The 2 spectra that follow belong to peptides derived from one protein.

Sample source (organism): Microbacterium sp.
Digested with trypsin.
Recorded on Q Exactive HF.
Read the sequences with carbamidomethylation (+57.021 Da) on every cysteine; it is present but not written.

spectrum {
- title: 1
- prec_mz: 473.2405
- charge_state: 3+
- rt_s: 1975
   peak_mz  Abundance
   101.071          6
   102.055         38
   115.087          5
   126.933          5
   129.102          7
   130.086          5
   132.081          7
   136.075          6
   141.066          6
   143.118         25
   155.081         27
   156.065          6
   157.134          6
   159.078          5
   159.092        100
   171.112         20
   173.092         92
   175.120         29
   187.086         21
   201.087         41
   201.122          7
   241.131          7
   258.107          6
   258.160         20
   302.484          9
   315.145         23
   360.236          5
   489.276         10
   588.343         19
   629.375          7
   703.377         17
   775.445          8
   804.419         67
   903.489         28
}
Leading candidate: AEGAWVTDVEGKR - 0.99
Fragment matches: 175.120: y1 | 360.236: y3 | 489.276: y4 | 588.343: y5 | 703.377: y6 | 804.419: y7 | 903.489: y8 | 201.087: b2 | 258.107: b3 | 173.092: a2 | 201.122: int(VT) | 315.145: int(GAW) | 102.055: immonium E | 159.092: immonium W

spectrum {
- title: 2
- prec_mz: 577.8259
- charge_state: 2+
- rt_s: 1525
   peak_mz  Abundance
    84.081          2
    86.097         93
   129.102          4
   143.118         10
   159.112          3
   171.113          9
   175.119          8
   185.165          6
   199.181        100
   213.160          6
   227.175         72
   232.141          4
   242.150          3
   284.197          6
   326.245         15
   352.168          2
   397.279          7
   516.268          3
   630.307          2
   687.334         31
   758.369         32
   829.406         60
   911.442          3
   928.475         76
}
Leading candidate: IIVAAGNFHGR - 0.99
Fragment matches: 175.119: y1 | 232.141: y2 | 516.268: y4 | 630.307: y5 | 687.334: y6 | 758.369: y7 | 829.406: y8 | 928.475: y9 | 227.175: b2 | 326.245: b3 | 397.279: b4 | 911.442: y9-NH3 | 199.181: a2 | 143.118: int(VA-CO) | 171.113: int(VA) | 185.165: int(IV-CO) | 213.160: int(IV) | 242.150: int(VAA) | 284.197: int(IVA) | 86.097: immonium L/I

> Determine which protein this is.
ornithine aminotransferase (rocD, A0AAJ5VAC7, Microbacterium maritypicum).

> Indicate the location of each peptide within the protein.
AEGAWVTDVEGKR (30-42), IIVAAGNFHGR (135-145).

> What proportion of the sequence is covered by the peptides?
Sequence coverage is 6% (24 of 401 residues).